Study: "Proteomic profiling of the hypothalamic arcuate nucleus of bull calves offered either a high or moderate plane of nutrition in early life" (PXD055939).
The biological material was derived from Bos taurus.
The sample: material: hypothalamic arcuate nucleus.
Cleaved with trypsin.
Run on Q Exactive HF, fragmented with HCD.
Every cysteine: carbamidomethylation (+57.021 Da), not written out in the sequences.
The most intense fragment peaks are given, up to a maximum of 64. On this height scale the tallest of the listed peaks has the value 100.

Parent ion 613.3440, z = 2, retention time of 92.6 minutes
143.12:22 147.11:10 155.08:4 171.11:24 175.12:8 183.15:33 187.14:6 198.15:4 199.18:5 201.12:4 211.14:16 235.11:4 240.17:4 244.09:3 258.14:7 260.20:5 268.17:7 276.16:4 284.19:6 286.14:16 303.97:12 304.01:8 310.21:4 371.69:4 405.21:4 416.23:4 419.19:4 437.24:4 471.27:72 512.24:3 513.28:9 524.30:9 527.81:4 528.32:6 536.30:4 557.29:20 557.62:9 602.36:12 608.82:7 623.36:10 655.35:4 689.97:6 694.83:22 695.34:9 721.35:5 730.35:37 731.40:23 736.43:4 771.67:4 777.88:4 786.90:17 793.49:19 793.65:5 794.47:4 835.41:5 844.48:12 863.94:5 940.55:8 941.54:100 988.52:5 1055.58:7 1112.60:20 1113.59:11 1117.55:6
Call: IGDFGLVTYLK
Reliability: confident
Modifications: none
Elemental formula: C59H92N12O16
Calculated mass: 1224.6754 Da
Bonds covered: 7 of 10
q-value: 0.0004
Measured neutral mass: 1224.673 Da
Explained peaks: {"147.11": "y1", "260.20": "y2", "524.30": "y4", "793.49": "y7", "940.55": "y8", "1055.58": "y9", "1112.60": "y10", "171.11": "b2", "286.14": "b3", "143.12": "a2", "258.14": "a3"}